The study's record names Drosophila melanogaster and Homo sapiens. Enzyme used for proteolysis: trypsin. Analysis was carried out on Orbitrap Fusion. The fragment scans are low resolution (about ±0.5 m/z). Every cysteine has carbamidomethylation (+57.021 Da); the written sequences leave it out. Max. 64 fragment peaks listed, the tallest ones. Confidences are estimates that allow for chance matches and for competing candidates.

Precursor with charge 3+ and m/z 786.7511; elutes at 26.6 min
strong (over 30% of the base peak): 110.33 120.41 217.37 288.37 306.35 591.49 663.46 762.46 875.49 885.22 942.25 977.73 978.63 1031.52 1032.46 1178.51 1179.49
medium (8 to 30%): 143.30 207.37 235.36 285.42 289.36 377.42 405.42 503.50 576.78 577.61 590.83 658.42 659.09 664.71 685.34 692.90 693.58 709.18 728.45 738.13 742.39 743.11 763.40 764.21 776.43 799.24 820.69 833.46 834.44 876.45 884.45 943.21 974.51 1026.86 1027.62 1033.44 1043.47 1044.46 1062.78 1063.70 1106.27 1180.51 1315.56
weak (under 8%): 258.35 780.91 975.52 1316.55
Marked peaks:
663.46 y6
762.46 y7 +V
875.49 y8 +I
974.51 y9 +V
1031.52 y10 +G
1178.51 y11 +F
1315.56 y12 +H
658.42 y12^2+
820.69 y15^2+ +NPL
884.45 y16^2+ +K
942.25 y17^2+ +D
977.73 y18^2+ +A
685.34 y19^3+ +V
1062.78 y20^2+ +A
1106.27 y21^2+ +S
738.13 y21^3+
306.35 b3 +FSA
405.42 b4 +V
833.46 b8
1043.47 b10 +PL
590.83 b11^2+ +H
664.71 b12^2+ +F
692.90 b13^2+ +G
742.39 b14^2+ +V
799.24 b15^2+ +I
503.50 y5 or y14-H2O^3+
780.91 prec-H2O^3+
110.33 immonium H
120.41 immonium F
834.44 b8 isotope
876.45 y8 isotope
975.52 y9 isotope
1032.46 y10 isotope
1044.46 b10 isotope
1179.49 y11 isotope
1316.55 y12 isotope
Suggested sequence: FSAVADKNPLHFGVIVCSLGAR
ID confidence: 99%
Alternative assignments: nothing close
Mods: only the fixed ones | Molecular formula: C106H168N30O29S | Calculated mass: 2357.2314 Da | Bond coverage: 15 of 21 | Protein match: FACT complex subunit spt16 (dre4, Q8IRG6) | Protein's organism: Drosophila melanogaster | Precursor neutral mass: 2357.231 Da